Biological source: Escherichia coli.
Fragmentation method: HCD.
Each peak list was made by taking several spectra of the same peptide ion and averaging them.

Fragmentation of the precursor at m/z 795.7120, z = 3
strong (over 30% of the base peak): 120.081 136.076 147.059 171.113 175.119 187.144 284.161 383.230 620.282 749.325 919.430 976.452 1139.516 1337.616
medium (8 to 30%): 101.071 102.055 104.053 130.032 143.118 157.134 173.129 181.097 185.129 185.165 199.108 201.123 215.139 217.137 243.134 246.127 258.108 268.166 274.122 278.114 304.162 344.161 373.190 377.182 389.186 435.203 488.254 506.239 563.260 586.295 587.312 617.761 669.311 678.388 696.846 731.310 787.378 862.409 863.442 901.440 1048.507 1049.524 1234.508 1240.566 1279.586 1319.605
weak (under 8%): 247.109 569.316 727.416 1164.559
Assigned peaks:
101.071  Q immonium
102.055  E immonium
104.053  M immonium
120.081  F immonium
136.076  Y immonium
143.118  GL-CO internal
171.113  GL internal
175.119  y1
181.097  PT-H2O internal
187.144  a2
199.108  PT internal
215.139  b2
243.134  LE internal
246.127  C[Propionamide]V-CO internal
258.108  QE internal
274.122  C[Propionamide]V internal
278.114  YGG internal
304.162  y2
373.190  C[Propionamide]VV internal
389.186  b3
435.203  y3
488.254  b4
506.239  y4
563.260  y5
569.316  b5-H2O
620.282  y6
669.311  y13++
731.310  y7-H2O
749.325  y7
862.409  y8
901.440  b8
919.430  y9
976.452  y10
1048.507  b9
1139.516  y11
1240.566  y12
1319.605  y13-H2O
1337.616  y13
Peptide matches:
* TLC[Propionamide]VVQEGFPTYGGLEGGAMER (0.99)
Modifications: propionamide on C3; Chemical formula: C103H161N27O34S2; Calculated monoisotopic mass: 2384.1141 Da; Bonds covered: 17 of 21; Source protein: Tryptophanase (tnaA, P0A853); Protein positions: 296-317; Protein's organism: Escherichia coli; Order not fixed by the main ion series: T1-L2, V5-G8